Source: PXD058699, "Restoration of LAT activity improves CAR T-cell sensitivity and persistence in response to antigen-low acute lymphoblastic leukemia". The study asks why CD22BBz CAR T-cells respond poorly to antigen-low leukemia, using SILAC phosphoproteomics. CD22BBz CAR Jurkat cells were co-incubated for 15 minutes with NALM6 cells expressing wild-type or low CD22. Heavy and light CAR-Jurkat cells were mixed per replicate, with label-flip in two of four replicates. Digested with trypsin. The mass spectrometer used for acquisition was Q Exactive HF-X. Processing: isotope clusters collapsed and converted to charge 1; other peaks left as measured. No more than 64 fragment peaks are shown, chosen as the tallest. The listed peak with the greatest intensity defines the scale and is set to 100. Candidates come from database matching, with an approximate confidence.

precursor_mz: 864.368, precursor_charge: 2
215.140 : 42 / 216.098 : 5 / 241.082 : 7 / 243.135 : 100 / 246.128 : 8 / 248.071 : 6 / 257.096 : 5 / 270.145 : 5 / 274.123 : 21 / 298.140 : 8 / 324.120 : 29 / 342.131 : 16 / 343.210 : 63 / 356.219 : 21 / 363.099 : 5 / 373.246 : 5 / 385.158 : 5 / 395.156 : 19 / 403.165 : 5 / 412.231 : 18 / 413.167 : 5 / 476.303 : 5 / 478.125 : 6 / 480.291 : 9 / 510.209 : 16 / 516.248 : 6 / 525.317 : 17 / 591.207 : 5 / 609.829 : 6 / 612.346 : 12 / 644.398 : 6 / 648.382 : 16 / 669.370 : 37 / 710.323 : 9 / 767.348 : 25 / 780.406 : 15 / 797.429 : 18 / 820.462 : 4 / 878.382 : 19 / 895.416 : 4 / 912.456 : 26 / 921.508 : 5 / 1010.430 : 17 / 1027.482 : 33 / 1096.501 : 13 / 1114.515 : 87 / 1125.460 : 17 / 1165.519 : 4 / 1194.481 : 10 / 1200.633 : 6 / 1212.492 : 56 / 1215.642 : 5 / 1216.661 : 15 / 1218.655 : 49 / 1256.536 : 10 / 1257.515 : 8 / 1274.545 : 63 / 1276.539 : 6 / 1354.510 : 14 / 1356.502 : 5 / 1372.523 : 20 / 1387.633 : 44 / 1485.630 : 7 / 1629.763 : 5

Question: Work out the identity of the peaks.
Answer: y3 +PAR 343.210; y4 +S[Phospho] 510.209; y6 +SL 710.323; y7 +G 767.348; y9 +DQ 1010.430; y10 +D 1125.460; y11 +S 1212.492; y12 +C[Carbamidomethyl] 1372.523; b2 +LE 243.135; b3 +L 356.219; b4 +C[Carbamidomethyl] 516.248; y4-H3PO4 412.231; y5-H3PO4 525.317; y6-H3PO4 612.346; y7-H3PO4 669.370; y8-H3PO4 797.429; y8-NH3 878.382; y9-H3PO4 912.456; y10-H3PO4 1027.482; y11-H3PO4 1114.515; y11-H2O 1194.481; y12-H3PO4 1274.545; y12-H2O 1354.510; y13-H3PO4 1387.633; a2 215.140; int LC[Carbamidomethyl]-CO 246.128; int C[Carbamidomethyl]S 248.071; int LC[Carbamidomethyl] 274.123; int C[Carbamidomethyl]SD 363.099; int ELC[Carbamidomethyl]-H2O 385.158; int ELC[Carbamidomethyl] 403.165; int C[Carbamidomethyl]SDD 478.125

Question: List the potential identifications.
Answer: LELC[Carbamidomethyl]SDDQGSLS[Phospho]PAR (99%)

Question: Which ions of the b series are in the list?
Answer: b2, b3 and b4.